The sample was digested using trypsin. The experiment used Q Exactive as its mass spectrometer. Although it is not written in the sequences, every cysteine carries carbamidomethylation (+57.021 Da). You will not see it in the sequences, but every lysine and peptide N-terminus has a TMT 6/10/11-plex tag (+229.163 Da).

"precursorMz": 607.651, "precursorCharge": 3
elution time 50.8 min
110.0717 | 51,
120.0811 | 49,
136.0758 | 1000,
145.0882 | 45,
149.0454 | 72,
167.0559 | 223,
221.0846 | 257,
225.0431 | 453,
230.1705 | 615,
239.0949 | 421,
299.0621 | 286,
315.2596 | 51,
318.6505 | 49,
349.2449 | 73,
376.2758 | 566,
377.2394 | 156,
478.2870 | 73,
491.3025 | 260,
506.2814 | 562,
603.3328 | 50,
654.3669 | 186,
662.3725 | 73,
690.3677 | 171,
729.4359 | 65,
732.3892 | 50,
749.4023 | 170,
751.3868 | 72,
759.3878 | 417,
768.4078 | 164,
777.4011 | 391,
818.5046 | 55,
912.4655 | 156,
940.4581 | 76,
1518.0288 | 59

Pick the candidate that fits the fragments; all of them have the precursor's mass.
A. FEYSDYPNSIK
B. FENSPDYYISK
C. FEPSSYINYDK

Option: C; peptide: FEPSSYINYDK. Matched b and y ions by option: 3 for A, 3 for B and 10 for C.

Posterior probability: 99%
Annotated peaks: 120.0811 = immonium F; 136.0758 = immonium Y; 230.1705 = intact tag; 349.2449 = a1; 376.2758 = y1; 377.2394 = b1; 478.2870 = a2; 491.3025 = y2; 506.2814 = b2; 603.3328 = b3; 654.3669 = y3; 662.3725 = a4; 690.3677 = b4; 749.4023 = a5; 751.3868 = y4-NH3; 759.3878 = b5-H2O; 768.4078 = y4; 777.4011 = b5; 912.4655 = a6; 940.4581 = b6